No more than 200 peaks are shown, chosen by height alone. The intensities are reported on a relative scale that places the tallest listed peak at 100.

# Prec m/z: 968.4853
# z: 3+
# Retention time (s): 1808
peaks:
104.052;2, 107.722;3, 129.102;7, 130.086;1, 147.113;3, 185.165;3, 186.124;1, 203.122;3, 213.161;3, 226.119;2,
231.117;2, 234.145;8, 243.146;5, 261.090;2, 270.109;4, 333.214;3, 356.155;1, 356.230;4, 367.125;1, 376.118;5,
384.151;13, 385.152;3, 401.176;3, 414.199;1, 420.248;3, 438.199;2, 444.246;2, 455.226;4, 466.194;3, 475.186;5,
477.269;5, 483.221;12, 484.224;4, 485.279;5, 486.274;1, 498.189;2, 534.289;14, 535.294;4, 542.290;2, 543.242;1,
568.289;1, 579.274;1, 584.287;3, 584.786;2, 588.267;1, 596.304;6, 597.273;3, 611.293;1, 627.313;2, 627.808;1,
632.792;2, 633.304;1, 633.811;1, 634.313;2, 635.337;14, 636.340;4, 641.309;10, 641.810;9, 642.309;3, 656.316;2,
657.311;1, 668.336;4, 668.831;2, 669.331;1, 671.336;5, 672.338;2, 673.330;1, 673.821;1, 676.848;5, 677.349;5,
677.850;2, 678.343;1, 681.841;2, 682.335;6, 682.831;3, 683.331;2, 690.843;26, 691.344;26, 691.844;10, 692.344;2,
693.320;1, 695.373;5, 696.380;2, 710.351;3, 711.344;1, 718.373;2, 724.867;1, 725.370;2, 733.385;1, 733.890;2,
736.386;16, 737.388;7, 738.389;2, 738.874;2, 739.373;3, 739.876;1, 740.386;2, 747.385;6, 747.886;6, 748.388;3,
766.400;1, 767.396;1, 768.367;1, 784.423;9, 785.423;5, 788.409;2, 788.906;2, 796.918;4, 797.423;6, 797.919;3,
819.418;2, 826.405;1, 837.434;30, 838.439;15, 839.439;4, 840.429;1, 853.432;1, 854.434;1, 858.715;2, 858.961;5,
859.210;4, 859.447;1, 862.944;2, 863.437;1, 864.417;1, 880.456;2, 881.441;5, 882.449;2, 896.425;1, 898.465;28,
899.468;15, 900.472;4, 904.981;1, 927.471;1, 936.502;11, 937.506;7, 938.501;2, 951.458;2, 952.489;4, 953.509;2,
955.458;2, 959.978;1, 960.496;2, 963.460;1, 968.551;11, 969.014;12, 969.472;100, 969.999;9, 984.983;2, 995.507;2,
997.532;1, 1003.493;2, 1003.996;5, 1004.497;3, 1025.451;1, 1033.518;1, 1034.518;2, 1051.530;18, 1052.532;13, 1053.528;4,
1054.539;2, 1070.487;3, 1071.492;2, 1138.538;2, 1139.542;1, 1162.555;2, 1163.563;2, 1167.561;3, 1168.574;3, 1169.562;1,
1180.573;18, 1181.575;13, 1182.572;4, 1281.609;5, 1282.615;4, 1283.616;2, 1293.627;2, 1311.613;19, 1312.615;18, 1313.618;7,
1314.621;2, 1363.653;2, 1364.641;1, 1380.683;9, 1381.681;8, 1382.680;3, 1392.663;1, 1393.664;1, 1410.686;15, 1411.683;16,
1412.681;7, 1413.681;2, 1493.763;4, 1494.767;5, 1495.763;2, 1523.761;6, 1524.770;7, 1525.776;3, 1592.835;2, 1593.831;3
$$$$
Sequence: NKIEGELNPGDNVIVMEDVTTTGGSVSK
P(correct): 99%
Not ruled out: none close
Mods: none; Elemental formula: C121H203N33O47S; Calculated mass: 2902.4230 Da; Bond coverage: 23 of 27; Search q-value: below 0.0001; Protein match: Orotate phosphoribosyltransferase (pyrE, Q6LX60); Protein positions: 109-136; Taxon: Methanococcus maripaludis; Neutral mass: 2902.434 Da; Residues whose order the peaks leave open: N1-K2, E4-G5, P9-D11
Assigned peaks:
104.052  imm. M
129.102  y(1)-H2O
130.086  y(1)-NH3
147.113  y(1)
185.165  int(VI-CO)
203.122  int(VM-CO)
213.161  int(VI)
226.119  b(2)-NH3
231.117  int(VM)
234.145  y(2)
243.146  b(2)
261.090  int(ME)
270.109  int(PGD)
333.214  y(3)
356.230  b(3)
376.118  int(MED)
384.151  int(NPGD)
385.152  int(NPGD) isotope
414.199  int(GELN)
420.248  y(4)
475.186  int(VMED)
477.269  y(5)
483.221  int(PGDNV)
484.224  int(PGDNV) isotope
534.289  y(6)
535.294  y(6) isotope
542.290  b(5)
584.287  b(11)(2+)
584.786  b(11)(2+) isotope
596.304  int(PGDNVI)
632.792  b(12)-NH3(2+)
635.337  y(7)
636.340  y(7) isotope
641.309  b(12)(2+)
641.810  b(12)(2+) isotope
642.309  b(12)(2+) 2nd isotope
656.316  y(13)(2+)
671.336  b(6)
672.338  b(6) isotope
681.841  b(13)-H2O(2+)
682.335  b(13)-NH3(2+)
682.831  b(13)-NH3(2+) isotope
683.331  b(13)-NH3(2+) 2nd isotope
690.843  b(13)(2+)
691.344  b(13)(2+) isotope
691.844  b(13)(2+) 2nd isotope
692.344  b(13)(2+) 3rd isotope
718.373  y(8)-H2O
736.386  y(8)
737.388  y(8) isotope
738.389  y(8) 2nd isotope
738.874  b(14)-NH3(2+)
739.373  b(14)-NH3(2+) isotope
739.876  b(14)-NH3(2+) 2nd isotope
747.385  b(14)(2+)
747.886  b(14)(2+) isotope
748.388  b(14)(2+) 2nd isotope
784.423  b(7)
785.423  b(7) isotope
788.409  b(15)-NH3(2+)
788.906  b(15)-NH3(2+) isotope
796.918  b(15)(2+)
797.423  b(15)(2+) isotope
797.919  b(15)(2+) 2nd isotope
819.418  y(9)-H2O
837.434  y(9)
838.439  y(9) isotope
839.439  y(9) 2nd isotope
853.432  b(16)-H2O(2+)
880.456  b(8)-H2O
881.441  b(8)-NH3
882.449  b(8)-NH3 isotope
898.465  b(8)
899.468  b(8) isotope
900.472  b(8) 2nd isotope
936.502  y(10)
937.506  y(10) isotope
938.501  y(10) 2nd isotope
1003.493  y(20)(2+)
1003.996  y(20)(2+) isotope
1004.497  y(20)(2+) 2nd isotope
1033.518  y(11)-H2O
1051.530  y(11)
1052.532  y(11) isotope
1053.528  y(11) 2nd isotope
1054.539  y(11) 3rd isotope
1162.555  y(12)-H2O
1163.563  y(12)-H2O isotope
1167.561  b(11)
1168.574  b(11) isotope
1180.573  y(12)
1181.575  y(12) isotope
1182.572  y(12) 2nd isotope
1281.609  b(12)
1282.615  b(12) isotope
1283.616  b(12) 2nd isotope
1311.613  y(13)
1312.615  y(13) isotope
1313.618  y(13) 2nd isotope
1314.621  y(13) 3rd isotope
1363.653  b(13)-NH3
1380.683  b(13)
1381.681  b(13) isotope
1382.680  b(13) 2nd isotope
1392.663  y(14)-H2O
1393.664  y(14)-NH3
1410.686  y(14)
1411.683  y(14) isotope
1412.681  y(14) 2nd isotope
1413.681  y(14) 3rd isotope
1493.763  b(14)
1494.767  b(14) isotope
1495.763  b(14) 2nd isotope
1523.761  y(15)
1524.770  y(15) isotope
1525.776  y(15) 2nd isotope
1592.835  b(15)
1593.831  b(15) isotope

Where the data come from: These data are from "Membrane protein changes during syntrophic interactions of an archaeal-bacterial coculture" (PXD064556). Species in the dataset: Nitratidesulfovibrio vulgaris str. Hildenborough and Methanococcus maripaludis S2. Sample conditions: treatment: monoculture; material: whole cells; medium: CCMA medium, anaerobic, 37 °C; time: stationary phase. The enzyme used for digestion was trypsin. Acquisition: HCD on Orbitrap Exploris 480.